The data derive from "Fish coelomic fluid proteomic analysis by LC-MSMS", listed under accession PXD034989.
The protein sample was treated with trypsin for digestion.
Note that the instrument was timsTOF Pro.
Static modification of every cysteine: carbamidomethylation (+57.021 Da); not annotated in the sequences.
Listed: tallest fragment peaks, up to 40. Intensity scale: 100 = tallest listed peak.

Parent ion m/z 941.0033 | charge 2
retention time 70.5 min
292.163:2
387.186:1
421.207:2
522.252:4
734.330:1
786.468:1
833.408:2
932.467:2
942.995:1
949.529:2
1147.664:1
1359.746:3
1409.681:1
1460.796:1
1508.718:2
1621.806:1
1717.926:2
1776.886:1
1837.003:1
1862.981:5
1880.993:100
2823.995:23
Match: YKETPDVVYNDIALLK (near certain)
Modifications: none
Error: -0.6 ppm
Share of listed intensity explained: 78%
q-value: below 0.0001
Source protein: trypsin (LOC113057136, A0A6P6L670)
Order taken from the database: P5-D6, N10-A13, L15-K16
Peak identities:
1880.993	prec+
522.252	b4+
1359.746	y12+
421.207	b3+
949.529	y8+
1717.926	y15+
292.163	b2+
932.467	b8+
1508.718	b13+
1460.796	y13+
734.330	b6+
786.468	y7+
1621.806	b14+
1147.664	y10+